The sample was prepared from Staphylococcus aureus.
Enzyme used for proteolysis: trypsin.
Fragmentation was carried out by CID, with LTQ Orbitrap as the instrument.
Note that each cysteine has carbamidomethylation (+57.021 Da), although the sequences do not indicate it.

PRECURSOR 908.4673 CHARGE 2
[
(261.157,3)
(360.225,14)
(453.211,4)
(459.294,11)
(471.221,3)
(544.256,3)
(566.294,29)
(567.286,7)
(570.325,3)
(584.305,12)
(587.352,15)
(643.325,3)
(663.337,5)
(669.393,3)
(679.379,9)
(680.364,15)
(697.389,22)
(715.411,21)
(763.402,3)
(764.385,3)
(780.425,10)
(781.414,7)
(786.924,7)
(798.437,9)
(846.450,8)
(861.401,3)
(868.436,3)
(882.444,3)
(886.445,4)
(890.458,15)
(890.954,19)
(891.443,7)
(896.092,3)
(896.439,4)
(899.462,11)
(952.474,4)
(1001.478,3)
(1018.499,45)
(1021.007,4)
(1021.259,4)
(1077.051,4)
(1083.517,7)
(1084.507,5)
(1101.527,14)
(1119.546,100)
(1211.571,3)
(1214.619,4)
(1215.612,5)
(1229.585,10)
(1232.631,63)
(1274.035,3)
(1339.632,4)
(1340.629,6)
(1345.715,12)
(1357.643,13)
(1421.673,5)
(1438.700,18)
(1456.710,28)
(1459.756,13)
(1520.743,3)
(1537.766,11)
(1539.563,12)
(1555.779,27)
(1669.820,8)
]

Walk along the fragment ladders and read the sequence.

For the precursor at m/z 908.4673 in charge state 2+, the neutral mass is 1814.920 Da.

y ladder (C-terminus first), start = water + proton (19.018):
y2 261.157: +242.139 = a gap (could be E + L/I, or K + N, in either order)
y3 360.225: +99.068 = V
y4 459.294: +99.069 = V
y5 587.352: +128.058 = Q
y6 715.411: +128.059 = Q
y7 846.450: +131.039 = M
y9 1018.499: +172.049 = a gap (could be D + G, in either order)
y10 1119.546: +101.047 = T
y11 1232.631: +113.085 = L/I
y12 1345.715: +113.084 = L/I
y13 1459.756: +114.041 = N
From the last y ion up to MH+: 356.17 = an unread stretch

b ladder, read from the N-terminal end, beginning with a proton (1.007):
b 471.221: +470.214 = an unread stretch
b 584.305: +113.084 = L/I
b 697.389: +113.084 = L/I
b 798.437: +101.048 = T
b 1101.527: +303.090 = an unread stretch
b 1229.585: +128.058 = Q
b 1357.643: +128.058 = Q
b 1456.710: +99.067 = V
b 1555.779: +99.069 = V
b 1669.820: +114.041 = N
Step from the final b ion to the whole peptide (MH+ - H2O): 128.10 = K

So far the sequence reads (356.17 Da)NLLT(172.049 Da)MQQVVNK, with masses in place of the unread parts. Any L could be I.

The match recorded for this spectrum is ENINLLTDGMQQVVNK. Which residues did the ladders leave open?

ENI accounts for the 356.17 gap (calc. 356.170).
DG accounts for the 172.049 gap (calc. 172.048).
Total: 1814.920 Da calculated, 1814.920 Da from the precursor.

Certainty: 99%
Fragment annotation: 261.157 is y2, 360.225 is y3, 459.294 is y4, 587.352 is y5, 715.411 is y6, 846.450 is y7, 1018.499 is y9, 1119.546 is y10, 1232.631 is y11, 1345.715 is y12, 1459.756 is y13, 786.924 is y14(2+), 471.221 is b4, 584.305 is b5, 697.389 is b6, 798.437 is b7, 1101.527 is b10, 1229.585 is b11, 1357.643 is b12, 1456.710 is b13, 1555.779 is b14, 1669.820 is b15, 570.325 is y5-NH3, 886.445 is y8-NH3, 1001.478 is y9-NH3, 1214.619 is y11-H2O, 1215.612 is y11-NH3, 453.211 is b4-H2O, 566.294 is b5-H2O, 679.379 is b6-H2O, 680.364 is b6-NH3, 780.425 is b7-H2O, 781.414 is b7-NH3, 896.439 is b8-NH3, 952.474 is b9-H2O, 1083.517 is b10-H2O, 1084.507 is b10-NH3, 1211.571 is b11-H2O, 1339.632 is b12-H2O, 1340.629 is b12-NH3, 1438.700 is b13-H2O, 1537.766 is b14-H2O, 669.393 is a6, 899.462 is parent-H2O(2+)